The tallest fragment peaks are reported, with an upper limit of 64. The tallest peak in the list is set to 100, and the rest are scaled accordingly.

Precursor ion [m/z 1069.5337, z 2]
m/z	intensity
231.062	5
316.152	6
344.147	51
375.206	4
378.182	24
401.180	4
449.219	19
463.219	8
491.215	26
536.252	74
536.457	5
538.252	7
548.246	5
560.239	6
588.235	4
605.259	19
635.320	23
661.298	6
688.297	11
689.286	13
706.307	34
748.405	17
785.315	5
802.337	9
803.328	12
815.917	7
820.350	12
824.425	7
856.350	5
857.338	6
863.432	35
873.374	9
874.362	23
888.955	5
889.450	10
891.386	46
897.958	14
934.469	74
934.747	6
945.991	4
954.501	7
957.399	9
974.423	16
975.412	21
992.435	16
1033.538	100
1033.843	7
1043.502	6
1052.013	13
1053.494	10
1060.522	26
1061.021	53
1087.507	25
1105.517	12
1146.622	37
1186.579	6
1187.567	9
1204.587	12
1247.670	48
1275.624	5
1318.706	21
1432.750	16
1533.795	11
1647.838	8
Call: DDLFNTNATIVADLVSAC[+57.0215]AK
Match confidence: almost certain
Modified residues: carbamidomethylation on C18 | Molecular formula: C91H148N24O33S | Calculated mass: 2137.0361 Da | Precursor error: +7.8 ppm | Bonds covered: 16 of 19 | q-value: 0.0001
Explained peaks:
378.182  y3
449.219  y4
536.252  y5
635.320  y6
748.405  y7
863.432  y8
934.469  y9
1033.538  y10
1146.622  y11
1247.670  y12
1318.706  y13
1432.750  y14
1533.795  y15
1647.838  y16
824.425  y16++
897.958  y17++
954.501  y18++
231.062  b2
344.147  b3
491.215  b4
605.259  b5
706.307  b6
820.350  b7
891.386  b8
992.435  b9
1105.517  b10
1204.587  b11
1275.624  b12
815.917  y16-NH3++
888.955  y17-H2O++
889.450  y17-NH3++
945.991  y18-NH3++
588.235  b5-NH3
688.297  b6-H2O
689.286  b6-NH3
802.337  b7-H2O
803.328  b7-NH3
873.374  b8-H2O
874.362  b8-NH3
974.423  b9-H2O
975.412  b9-NH3
1087.507  b10-H2O
1186.579  b11-H2O
1187.567  b11-NH3
316.152  a3
463.219  a4
1060.522  prec-H2O++
1061.021  prec-NH3++
375.206  int. LFN
401.180  int. NTNA

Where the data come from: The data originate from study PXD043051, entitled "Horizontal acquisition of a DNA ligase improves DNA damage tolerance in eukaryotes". Sample from Adineta vaga. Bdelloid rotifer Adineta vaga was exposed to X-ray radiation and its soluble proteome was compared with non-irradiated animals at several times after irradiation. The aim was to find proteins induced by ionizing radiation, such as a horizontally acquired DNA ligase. The sample: material: whole animal soluble protein extract. The enzyme used for digestion was trypsin. Instrument | timsTOF Pro.